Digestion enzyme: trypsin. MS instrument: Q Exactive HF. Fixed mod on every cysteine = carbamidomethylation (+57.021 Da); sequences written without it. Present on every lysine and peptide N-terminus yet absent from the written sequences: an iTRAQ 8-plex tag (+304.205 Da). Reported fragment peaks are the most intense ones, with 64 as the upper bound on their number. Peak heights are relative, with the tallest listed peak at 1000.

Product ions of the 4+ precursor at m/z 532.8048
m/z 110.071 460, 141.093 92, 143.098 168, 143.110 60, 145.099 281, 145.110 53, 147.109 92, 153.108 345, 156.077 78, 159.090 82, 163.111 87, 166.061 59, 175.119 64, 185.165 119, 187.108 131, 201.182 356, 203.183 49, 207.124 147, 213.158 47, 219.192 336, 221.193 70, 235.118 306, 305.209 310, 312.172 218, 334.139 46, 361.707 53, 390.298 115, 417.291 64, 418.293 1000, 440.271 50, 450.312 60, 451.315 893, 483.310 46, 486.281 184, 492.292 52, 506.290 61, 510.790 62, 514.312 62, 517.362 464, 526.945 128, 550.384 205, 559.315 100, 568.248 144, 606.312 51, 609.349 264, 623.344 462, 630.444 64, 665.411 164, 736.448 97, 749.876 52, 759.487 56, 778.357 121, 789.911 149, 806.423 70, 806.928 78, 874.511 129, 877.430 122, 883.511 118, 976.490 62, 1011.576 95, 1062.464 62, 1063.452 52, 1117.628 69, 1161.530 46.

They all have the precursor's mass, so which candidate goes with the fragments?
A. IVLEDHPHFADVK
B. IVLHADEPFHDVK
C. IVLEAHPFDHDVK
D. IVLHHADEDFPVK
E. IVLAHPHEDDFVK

Result: A, IVLEDHPHFADVK. How many b and y ions match? 20 for A, 10 for B, 11 for C, 9 for D and 9 for E.

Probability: 99%
Identified fragments: 110.071 [imm. H] | 185.165 [int VL-CO] | 207.124 [int HP-CO] | 213.158 [int VL] | 235.118 [int HP] | 305.209 [tag ion] | 334.139 [int FAD] | 390.298 [a1+] | 418.293 [b1+] | 451.315 [y1+] | 506.290 [b6++] | 510.790 [y6++] | 517.362 [b2+] | 526.945 [b11+++] | 550.384 [y2+] | 559.315 [y7++] | 568.248 [int PHFAD] | 623.344 [b8++] | 630.444 [b3+] | 665.411 [y3+] | 736.448 [y4+] | 749.876 [y10++] | 759.487 [b4+] | 789.911 [b11++] | 806.423 [y11++] | 806.928 [y11++ iso1] | 874.511 [b5+] | 883.511 [y5+] | 1011.576 [b6+] | 1117.628 [y7+]